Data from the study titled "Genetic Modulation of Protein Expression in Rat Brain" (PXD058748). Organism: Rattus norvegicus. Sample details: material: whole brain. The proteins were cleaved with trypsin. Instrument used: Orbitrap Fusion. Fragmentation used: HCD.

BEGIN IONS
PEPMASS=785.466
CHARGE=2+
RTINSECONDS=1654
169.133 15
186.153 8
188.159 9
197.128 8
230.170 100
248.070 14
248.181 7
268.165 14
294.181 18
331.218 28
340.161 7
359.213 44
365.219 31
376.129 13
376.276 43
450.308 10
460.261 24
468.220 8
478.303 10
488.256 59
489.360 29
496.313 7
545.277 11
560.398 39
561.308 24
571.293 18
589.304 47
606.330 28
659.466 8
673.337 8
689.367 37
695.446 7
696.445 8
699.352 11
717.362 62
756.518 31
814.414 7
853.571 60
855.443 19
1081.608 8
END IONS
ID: [TMT6plex]-EETQPPVALK[TMT6plex]
How sure: 99%
Mods: a TMT 6/10/11-plex tag on the N-terminus and a TMT 6/10/11-plex tag on K10
Molecular formula: C65[13C]8H122N14[15N]2O21
Calculated monoisotopic mass: 1568.9180 Da
Intensity explained: 82%
Bond coverage: 9 of 9
Protein match: SERPINE1 mRNA-binding protein 1 (Serbp1, Q6AXS5)
Protein positions: 93-102
Protein's organism: Rattus norvegicus
Neutral mass: 1568.917 Da
Order taken from the database: none
Ion assignments: internal PV-CO at 169.13; internal PV at 197.13; cleaved tag at 230.17; internal PVA at 268.17; internal PPV at 294.18; a1+ at 331.22; b1+ at 359.21; internal PPVA at 365.22; y1+ at 376.28; a2+ at 460.26; internal PPVAL at 478.30; b2+ at 488.26; y2+ at 489.36; y3+ at 560.40; a3+ at 561.31; b3-H2O+ at 571.29; b3+ at 589.30; y4+ at 659.47; a4+ at 689.37; b4-H2O+ at 699.35; b4+ at 717.36; y5+ at 756.52; b5+ at 814.41; y6+ at 853.57